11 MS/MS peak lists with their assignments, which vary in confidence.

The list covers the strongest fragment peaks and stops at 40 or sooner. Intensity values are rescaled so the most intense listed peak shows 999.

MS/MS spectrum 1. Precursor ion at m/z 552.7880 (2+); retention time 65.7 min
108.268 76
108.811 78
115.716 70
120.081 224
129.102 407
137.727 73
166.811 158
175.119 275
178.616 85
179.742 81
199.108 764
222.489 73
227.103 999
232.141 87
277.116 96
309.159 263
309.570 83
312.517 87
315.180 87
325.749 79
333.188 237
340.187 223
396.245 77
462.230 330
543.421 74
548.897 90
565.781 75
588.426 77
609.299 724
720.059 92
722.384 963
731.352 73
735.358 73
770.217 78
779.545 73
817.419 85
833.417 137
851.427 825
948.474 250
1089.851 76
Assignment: [Carbamyl]-LPELFETGR
Chance of being right: 0.99
Calculated mass: 1103.5611 Da
Fragment annotation:
120.081 → imm F
129.102 → a1
175.119 → y1
199.108 → int(PE-CO)
227.103 → int(PE)
232.141 → y2
277.116 → int(FE)
315.180 → y3-H2O
333.188 → y3
340.187 → int(PEL)
462.230 → y4
609.299 → y5
722.384 → y6
833.417 → y7-H2O
851.427 → y7
948.474 → y8

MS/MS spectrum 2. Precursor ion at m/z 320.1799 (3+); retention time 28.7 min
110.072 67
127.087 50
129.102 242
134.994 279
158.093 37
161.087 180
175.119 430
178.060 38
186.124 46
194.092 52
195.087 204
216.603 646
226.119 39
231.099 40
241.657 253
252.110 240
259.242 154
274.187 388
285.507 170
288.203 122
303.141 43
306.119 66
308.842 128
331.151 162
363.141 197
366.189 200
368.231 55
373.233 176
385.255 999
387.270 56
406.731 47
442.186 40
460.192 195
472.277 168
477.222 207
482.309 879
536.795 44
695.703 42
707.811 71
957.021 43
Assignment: GHGPQPPLR
Chance of being right: 0.99
Calculated mass: 957.5144 Da
Fragment annotation:
110.072 → imm H
158.093 → y1-NH3
175.119 → y1
195.087 → b2
226.119 → int(PQ)
241.657 → y4 2+
252.110 → b3
288.203 → y2
331.151 → b4-H2O
368.231 → y3-NH3
385.255 → y3
460.192 → b5-NH3
477.222 → b5
482.309 → y4

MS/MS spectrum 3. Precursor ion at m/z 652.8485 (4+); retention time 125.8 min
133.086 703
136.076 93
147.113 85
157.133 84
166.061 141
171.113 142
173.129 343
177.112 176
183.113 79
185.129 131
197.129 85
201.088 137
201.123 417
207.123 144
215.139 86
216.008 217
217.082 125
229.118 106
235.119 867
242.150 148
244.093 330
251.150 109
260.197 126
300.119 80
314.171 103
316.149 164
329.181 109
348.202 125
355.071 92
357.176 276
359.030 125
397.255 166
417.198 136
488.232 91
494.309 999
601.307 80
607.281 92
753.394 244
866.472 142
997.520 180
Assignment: VTSEVALAEILGADLQMLSGDPHLK selected as M+1
Chance of being right: 0.90
Calculated mass: 2606.3626 Da
Fragment annotation:
147.113 → y1
173.129 → a2
183.113 → b2-H2O
201.123 → b2
242.150 → int(LGA)
244.093 → int(GAD)
260.197 → y2
314.171 → int(LAE)
316.149 → int(SEV)
348.202 → int(PHL)
357.176 → int(DLQ)
397.255 → y3
417.198 → b4
494.309 → y4
753.394 → y7
866.472 → y8
997.520 → y9

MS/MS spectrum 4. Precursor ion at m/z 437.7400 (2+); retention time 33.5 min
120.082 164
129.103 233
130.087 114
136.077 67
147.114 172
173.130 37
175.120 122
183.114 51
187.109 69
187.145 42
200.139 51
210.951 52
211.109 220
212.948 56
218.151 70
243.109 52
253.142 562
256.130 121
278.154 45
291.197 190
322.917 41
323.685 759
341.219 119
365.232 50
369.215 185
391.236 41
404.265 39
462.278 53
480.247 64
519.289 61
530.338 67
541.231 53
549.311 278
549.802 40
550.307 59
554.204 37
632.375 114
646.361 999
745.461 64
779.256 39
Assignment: [Acetyl]-SVPSALMK
Chance of being right: 0.99
Calculated mass: 873.4630 Da
Fragment annotation:
129.103 → y1-H2O
130.087 → y1-NH3
147.114 → y1
211.109 → b2-H2O
256.130 → int(PSA)
278.154 → y2
323.685 → y6 2+
369.215 → int(PSAL)
391.236 → y3
462.278 → y4
549.311 → y5
646.361 → y6

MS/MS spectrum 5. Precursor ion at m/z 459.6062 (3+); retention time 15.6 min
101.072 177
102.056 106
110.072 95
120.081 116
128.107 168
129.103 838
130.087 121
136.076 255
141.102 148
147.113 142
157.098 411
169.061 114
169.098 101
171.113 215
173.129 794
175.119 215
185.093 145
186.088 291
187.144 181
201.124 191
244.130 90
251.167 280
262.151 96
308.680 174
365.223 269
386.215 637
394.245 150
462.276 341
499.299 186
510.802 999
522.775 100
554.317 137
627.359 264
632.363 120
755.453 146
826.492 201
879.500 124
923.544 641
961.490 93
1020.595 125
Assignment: IGVSPPAKQLPGGR
Chance of being right: 0.99
Calculated mass: 1375.7936 Da
Fragment annotation:
101.072 → imm Q
129.103 → int(GV-CO)
141.102 → int(PA-CO)
157.098 → int(GV)
169.098 → int(PA)
171.113 → b2
175.119 → y1
185.093 → int(SP)
244.130 → int(GVS)
386.215 → y4
394.245 → int(PPAK)
462.276 → y9 2+
499.299 → y5
510.802 → y10 2+
554.317 → y11 2+
627.359 → y6
632.363 → y13 2+
755.453 → y7
826.492 → y8
923.544 → y9
1020.595 → y10

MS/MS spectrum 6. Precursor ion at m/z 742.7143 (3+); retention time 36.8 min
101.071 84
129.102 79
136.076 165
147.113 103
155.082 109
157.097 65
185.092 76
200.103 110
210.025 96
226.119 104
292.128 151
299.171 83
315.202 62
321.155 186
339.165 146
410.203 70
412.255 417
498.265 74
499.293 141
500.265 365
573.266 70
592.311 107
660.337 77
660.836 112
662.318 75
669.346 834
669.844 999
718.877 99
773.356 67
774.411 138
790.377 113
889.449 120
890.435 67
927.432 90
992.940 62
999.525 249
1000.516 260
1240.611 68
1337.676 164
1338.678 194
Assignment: AQQGLYQ[Deamidated]VPGPSPQFQSPPAK
Chance of being right: 0.65
Close rivals: AQQ[Deamidated]GLYQVPGPSPQFQSPPAK [0.30]
Fragment annotation (first sequence):
101.071 → imm Q
129.102 → y1-H2O
136.076 → imm Y
147.113 → y1
155.082 → int(PG)
157.097 → int(PS-CO)
185.092 → int(PS)
200.103 → b2
226.119 → int(PQ)
299.171 → int(QGL)
315.202 → y3
339.165 → int(PGPS)
410.203 → int(PSPQ)
412.255 → y4
498.265 → b5
499.293 → y5
500.265 → y9 2+
592.311 → y11 2+
660.337 → y13-H2O 2+
660.836 → y13-NH3 2+
669.346 → y13 2+
669.844 → y13 2+ iso1
718.877 → y14 2+
773.356 → b7-NH3
774.411 → y7
790.377 → b7
889.449 → b8
999.525 → y9
1240.611 → y12
1337.676 → y13
1338.678 → y13 iso1

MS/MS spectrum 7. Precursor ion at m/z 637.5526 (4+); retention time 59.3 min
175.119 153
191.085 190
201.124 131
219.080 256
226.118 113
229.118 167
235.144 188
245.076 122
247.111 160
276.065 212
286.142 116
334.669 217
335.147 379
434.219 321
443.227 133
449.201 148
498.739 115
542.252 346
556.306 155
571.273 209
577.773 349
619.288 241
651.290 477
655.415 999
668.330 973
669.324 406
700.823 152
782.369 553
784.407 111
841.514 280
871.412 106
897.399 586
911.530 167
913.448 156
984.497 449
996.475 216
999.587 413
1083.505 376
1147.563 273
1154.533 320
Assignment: ANKEILDEAYVM[Oxidation]ASVDNPHVC[Carbamidomethyl]R
Chance of being right: 0.99
Calculated mass: 2546.1894 Da
Fragment annotation:
175.119 → y1
191.085 → int(M[Oxidation]A-CO)
201.124 → int(LD-CO)
219.080 → int(M[Oxidation]A)
229.118 → int(LD)
245.076 → int(DE)
247.111 → int(VM[Oxidation])
286.142 → y4 2+
334.669 → y5 2+
335.147 → y2
434.219 → y3
443.227 → b4
449.201 → y7 2+
498.739 → y8 2+
542.252 → y9 2+
556.306 → b5
571.273 → y4
577.773 → y10 2+
619.288 → y11-CH4SO 2+
651.290 → y11 2+
668.330 → y5
700.823 → y12 2+
782.369 → y6
784.407 → b7
897.399 → y7
913.448 → b8
984.497 → b9
996.475 → y8
1083.505 → y9
1147.563 → b10
1154.533 → y10

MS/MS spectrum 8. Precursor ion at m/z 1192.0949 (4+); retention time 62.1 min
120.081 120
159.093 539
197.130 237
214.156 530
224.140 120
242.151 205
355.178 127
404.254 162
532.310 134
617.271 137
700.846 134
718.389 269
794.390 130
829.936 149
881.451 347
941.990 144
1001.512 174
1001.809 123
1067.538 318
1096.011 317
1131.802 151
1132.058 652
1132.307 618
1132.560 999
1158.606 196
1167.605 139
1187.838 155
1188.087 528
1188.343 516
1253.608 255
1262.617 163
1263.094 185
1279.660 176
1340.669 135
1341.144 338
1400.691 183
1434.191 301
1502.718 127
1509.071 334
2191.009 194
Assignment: QLPAWFDQAKFGIFIHWGVFSVPSFGSEWFWWYWQKEK
Chance of being right: 0.90
Calculated mass: 4764.3212 Da
Fragment annotation:
120.081 → imm F
159.093 → imm W
197.130 → int(VP)
214.156 → a2
224.140 → b2-H2O
242.151 → b2
355.178 → int(PAW)
404.254 → y3
532.310 → y4
617.271 → int(PAWFD)
700.846 → y9 2+
718.389 → y5
881.451 → y6
941.990 → b16-NH3 2+
1001.809 → y23 3+
1067.538 → y7
1096.011 → y16 2+
1131.802 → y36 4+
1132.058 → y36 4+ iso1
1132.307 → y36 4+ iso2
1132.560 → y36 4+ iso3
1167.605 → b10-H2O
1187.838 → parent-NH3 4+
1188.087 → parent-NH3 4+ iso1
1188.343 → parent-NH3 4+ iso2
1253.608 → y8
1279.660 → b22-NH3 2+
1400.691 → y9
2191.009 → y16

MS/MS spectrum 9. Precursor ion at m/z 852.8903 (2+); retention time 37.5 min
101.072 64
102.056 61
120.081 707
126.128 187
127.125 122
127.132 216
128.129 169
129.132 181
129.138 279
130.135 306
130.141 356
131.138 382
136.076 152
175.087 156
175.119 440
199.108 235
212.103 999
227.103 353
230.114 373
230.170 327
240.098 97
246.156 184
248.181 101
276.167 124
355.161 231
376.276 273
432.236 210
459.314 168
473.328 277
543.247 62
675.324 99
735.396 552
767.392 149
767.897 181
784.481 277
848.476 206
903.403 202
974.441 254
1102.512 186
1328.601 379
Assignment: [Carbamyl]-SVFPEQANNNEWAR
Chance of being right: 0.99
Calculated mass: 1703.7652 Da
Fragment annotation:
101.072 → imm Q
102.056 → imm E
120.081 → imm F
175.119 → y1
212.103 → b2-H2O
230.114 → b2
246.156 → y2
355.161 → int(PEQ)
432.236 → y3
543.247 → y9-NH3 2+
675.324 → y5
903.403 → y7
974.441 → y8
1102.512 → y9
1328.601 → y11

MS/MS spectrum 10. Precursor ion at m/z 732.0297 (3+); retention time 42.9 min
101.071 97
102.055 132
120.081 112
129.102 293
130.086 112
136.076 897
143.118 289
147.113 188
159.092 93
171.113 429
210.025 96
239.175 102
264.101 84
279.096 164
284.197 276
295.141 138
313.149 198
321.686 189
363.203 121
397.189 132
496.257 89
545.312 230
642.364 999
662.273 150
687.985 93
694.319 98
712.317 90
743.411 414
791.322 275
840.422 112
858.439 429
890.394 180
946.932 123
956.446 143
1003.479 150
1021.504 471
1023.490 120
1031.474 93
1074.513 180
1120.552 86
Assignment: GLLPSQ[Deamidated]YGQEVYDTPPMAVK
Chance of being right: 0.45
Close rivals: GLLPSQYGQ[Deamidated]EVYDTPPMAVK [0.40]
Fragment annotation (first sequence):
101.071 → imm Q
102.055 → imm E
129.102 → y1-H2O
130.086 → y1-NH3
136.076 → imm Y
143.118 → a2
147.113 → y1
171.113 → b2
279.096 → int(YD)
284.197 → b3
321.686 → y6 2+
363.203 → y7-H2O 2+
397.189 → int(PPMA)
496.257 → int(PPMAV)
545.312 → y5
642.364 → y6
662.273 → int(PSQ[Deamidated]YGQ)
743.411 → y7
840.422 → y8-H2O
858.439 → y8
946.932 → y17-H2O 2+
1021.504 → y9
1074.513 → b10

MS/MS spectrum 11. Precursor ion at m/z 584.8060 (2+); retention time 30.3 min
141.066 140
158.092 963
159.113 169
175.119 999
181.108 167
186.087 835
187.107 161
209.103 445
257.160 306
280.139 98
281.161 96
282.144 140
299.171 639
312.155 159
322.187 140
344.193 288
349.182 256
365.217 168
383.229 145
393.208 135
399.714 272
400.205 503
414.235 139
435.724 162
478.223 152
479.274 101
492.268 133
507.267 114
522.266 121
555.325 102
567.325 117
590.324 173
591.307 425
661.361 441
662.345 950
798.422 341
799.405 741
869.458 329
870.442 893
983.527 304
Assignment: NALAHALQ[Deamidated]SSR
Chance of being right: 0.99
Calculated mass: 1167.5996 Da
Fragment annotation:
158.092 → a2
175.119 → y1
181.108 → int(AH-CO)
186.087 → b2
209.103 → int(AH)
280.139 → int(AHA)
281.161 → b3-H2O
282.144 → b3-NH3
299.171 → b3
322.187 → int(LAH)
349.182 → y3
400.205 → y7 2+
435.724 → y8 2+
478.223 → y4
479.274 → a5
492.268 → y9 2+
507.267 → b5
591.307 → y5
662.345 → y6
799.405 → y7
870.442 → y8
983.527 → y9

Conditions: The sample originates from Homo sapiens. The digestion used trypsin. Which fragmentation method? HCD.